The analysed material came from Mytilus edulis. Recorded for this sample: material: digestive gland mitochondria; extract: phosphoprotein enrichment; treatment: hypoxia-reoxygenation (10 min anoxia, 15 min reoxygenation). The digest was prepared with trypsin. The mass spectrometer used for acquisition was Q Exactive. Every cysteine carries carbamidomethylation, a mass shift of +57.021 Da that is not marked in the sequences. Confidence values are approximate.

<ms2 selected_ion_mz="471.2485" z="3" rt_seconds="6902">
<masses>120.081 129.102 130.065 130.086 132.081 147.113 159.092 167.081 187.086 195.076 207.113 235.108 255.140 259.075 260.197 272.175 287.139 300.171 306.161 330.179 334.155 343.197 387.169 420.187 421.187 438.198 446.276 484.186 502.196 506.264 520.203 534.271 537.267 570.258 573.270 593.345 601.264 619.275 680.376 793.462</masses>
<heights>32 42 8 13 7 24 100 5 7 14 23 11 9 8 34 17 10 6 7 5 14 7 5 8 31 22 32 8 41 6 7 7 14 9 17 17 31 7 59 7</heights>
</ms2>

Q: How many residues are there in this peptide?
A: 11 residues long.

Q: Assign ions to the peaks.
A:
imm F 120.081
y1-H2O 129.102
y1-NH3 130.086
y1 147.113
imm W 159.092
SF-CO internal 207.113
SF internal 235.108
b2-H2O 259.075
y2 260.197
WL-CO internal 272.175
WL internal 300.171
FW-CO internal 306.161
FW internal 334.155
KDV internal 343.197
b3-H2O 387.169
SFW internal 421.187
y3 446.276
b4-H2O 502.196
b4 520.203
LSFW internal 534.271
y4 593.345
b5-H2O 601.264
b5 619.275
y5 680.376
y6 793.462

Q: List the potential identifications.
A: EM[Oxidation]KDVLSFWLK, high, 99%